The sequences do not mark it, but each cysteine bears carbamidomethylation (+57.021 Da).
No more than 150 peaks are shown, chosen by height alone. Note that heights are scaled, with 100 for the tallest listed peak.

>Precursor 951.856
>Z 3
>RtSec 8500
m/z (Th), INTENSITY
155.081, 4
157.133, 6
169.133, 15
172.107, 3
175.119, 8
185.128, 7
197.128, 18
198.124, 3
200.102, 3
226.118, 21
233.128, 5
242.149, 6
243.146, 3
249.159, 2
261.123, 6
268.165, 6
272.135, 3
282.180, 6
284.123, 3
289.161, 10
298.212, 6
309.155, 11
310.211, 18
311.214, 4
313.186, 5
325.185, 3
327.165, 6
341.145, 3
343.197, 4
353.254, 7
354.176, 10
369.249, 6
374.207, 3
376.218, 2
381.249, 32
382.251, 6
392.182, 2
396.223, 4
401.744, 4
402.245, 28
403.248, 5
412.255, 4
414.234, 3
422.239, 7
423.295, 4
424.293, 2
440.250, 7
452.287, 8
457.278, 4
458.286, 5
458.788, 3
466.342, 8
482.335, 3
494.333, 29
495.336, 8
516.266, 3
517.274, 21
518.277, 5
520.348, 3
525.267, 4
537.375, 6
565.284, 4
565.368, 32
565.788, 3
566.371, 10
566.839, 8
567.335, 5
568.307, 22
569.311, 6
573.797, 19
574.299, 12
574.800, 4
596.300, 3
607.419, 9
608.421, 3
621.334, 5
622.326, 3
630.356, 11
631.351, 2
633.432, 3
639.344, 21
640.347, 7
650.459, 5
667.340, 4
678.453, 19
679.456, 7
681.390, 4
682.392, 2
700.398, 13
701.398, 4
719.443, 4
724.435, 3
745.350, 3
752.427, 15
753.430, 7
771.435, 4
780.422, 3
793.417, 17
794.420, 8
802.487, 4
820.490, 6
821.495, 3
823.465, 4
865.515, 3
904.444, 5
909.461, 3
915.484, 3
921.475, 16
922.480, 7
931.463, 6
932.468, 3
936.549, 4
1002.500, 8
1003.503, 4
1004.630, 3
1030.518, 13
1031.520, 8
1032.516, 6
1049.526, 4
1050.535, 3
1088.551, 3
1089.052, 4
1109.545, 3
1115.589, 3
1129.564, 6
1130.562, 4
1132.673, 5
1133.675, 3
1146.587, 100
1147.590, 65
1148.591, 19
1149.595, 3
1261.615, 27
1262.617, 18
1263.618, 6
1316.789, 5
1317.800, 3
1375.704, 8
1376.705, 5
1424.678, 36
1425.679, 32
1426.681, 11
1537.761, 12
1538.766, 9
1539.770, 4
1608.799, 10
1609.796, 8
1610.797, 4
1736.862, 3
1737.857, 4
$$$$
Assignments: 155.08 is int(PG) | 157.13 is a2 | 169.13 is int(PV-CO) | 172.11 is int(QA-CO) | 175.12 is y1 | 185.13 is b2 | 197.13 is int(PV) | 198.12 is int(PQ-CO) | 200.10 is int(QA) | 226.12 is int(PQ) | 242.15 is int(LQ) | 268.17 is int(APV) | 272.14 is y2-NH3 | 282.18 is b3 | 289.16 is y2 | 298.21 is int(LAL) | 310.21 is int(PVL) | 311.21 is int(PVL) iso1 | 313.19 is int(LQA) | 325.19 is int(TLQ-H2O) | 327.17 is int(PGAT) | 341.15 is int(DPQ) | 343.20 is int(TLQ) | 353.25 is a4 | 354.18 is int(PQQ) | 381.25 is b4 | 382.25 is b4 iso1 | 392.18 is int(IYD) | 402.25 is y3 | 403.25 is y3 iso1 | 414.23 is int(ATLQ) | 440.25 is int(PGATL) | 494.33 is b5 | 495.34 is b5 iso1 | 516.27 is y8-H2O^2 | 517.27 is y4 | 518.28 is y4 iso1 | 525.27 is y8^2 | 537.38 is a6 | 565.28 is y9-NH3^2 | 565.37 is b6 | 565.79 is y9-NH3^2 iso1 | 566.37 is b6 iso1 | 568.31 is int(PGATLQ) | 569.31 is int(PGATLQ) iso1 | 573.80 is y9^2 | 574.30 is y9^2 iso1 | 574.80 is y9^2 iso2 | 630.36 is y5 | 650.46 is a7 | 678.45 is b7 | 679.46 is b7 iso1 | 745.35 is int(PQQYID) | 793.42 is y6 | 794.42 is y6 iso1 | 904.44 is y7-NH3 | 921.48 is y7 | 922.48 is y7 iso1 | 1049.53 is y8 | 1050.54 is y8 iso1 | 1088.55 is y19^2 | 1089.05 is y19^2 iso1 | 1129.56 is y9-NH3 | 1130.56 is y9-NH3 iso1 | 1146.59 is y9 | 1147.59 is y9 iso1 | 1148.59 is y9 iso2 | 1149.60 is y9 iso3 | 1261.62 is y10 | 1262.62 is y10 iso1 | 1263.62 is y10 iso2 | 1316.79 is b14 | 1317.80 is b14 iso1 | 1424.68 is y11 | 1425.68 is y11 iso1 | 1426.68 is y11 iso2 | 1537.76 is y12 | 1538.77 is y12 iso1 | 1539.77 is y12 iso2 | 1608.80 is y13 | 1609.80 is y13 iso1 | 1610.80 is y13 iso2 | 1736.86 is y14 | 1737.86 is y14 iso1
Candidates, best first: {"LAPVLALPGATLQAIYDPQQYIDLNR": "toss-up", "LAPVLALPGATLQALYDPQQYIDLNR": "toss-up"}
Mass alone cannot separate the I and L versions.
Measured neutral mass: 2852.546 Da

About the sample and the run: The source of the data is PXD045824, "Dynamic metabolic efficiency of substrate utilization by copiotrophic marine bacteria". Organisms in this study: Alteromonas macleodii and Ruegeria pomeroyi DSS-3. Recorded for this sample: strain: DSS-3; material: cells; medium: acetate. The digest was prepared with trypsin. Which instrument? Orbitrap Fusion.